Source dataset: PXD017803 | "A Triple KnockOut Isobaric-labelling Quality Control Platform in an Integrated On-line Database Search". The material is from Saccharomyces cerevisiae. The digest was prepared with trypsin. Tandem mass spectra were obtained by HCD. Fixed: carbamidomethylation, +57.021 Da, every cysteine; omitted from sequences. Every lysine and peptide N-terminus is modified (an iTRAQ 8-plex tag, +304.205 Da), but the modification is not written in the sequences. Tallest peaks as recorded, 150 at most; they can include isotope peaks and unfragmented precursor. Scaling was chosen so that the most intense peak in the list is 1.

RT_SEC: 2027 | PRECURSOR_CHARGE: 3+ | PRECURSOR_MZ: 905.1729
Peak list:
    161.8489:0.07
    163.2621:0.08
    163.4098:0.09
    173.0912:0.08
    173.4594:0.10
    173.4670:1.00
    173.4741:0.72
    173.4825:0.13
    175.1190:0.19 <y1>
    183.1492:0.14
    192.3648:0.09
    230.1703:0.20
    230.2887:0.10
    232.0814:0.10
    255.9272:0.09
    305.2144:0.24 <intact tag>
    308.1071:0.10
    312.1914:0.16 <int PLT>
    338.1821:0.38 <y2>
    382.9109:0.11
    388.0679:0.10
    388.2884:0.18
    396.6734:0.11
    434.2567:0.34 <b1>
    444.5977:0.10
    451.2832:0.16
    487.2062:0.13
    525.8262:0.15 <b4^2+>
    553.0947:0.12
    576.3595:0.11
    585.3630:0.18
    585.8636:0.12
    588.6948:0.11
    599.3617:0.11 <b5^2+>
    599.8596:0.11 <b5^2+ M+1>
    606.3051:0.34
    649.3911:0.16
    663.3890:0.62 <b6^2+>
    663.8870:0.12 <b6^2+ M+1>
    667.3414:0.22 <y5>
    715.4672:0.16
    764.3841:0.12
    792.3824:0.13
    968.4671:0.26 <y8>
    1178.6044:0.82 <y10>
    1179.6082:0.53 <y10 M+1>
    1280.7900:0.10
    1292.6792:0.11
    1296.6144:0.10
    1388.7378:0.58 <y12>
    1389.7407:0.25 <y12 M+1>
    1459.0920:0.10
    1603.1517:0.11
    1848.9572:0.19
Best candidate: EKPSFQPLPLTAESLEYR, almost certain
Formula: C110[13C]14H197N29[15N]2O36; Theoretical neutral mass: 2712.4948 Da; Precursor mass error: +0.8 ppm; Cleavages seen: 9 of 17; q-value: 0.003; Protein match: Protein SSD1 (SSD1, P24276); Precursor neutral mass: 2712.497 Da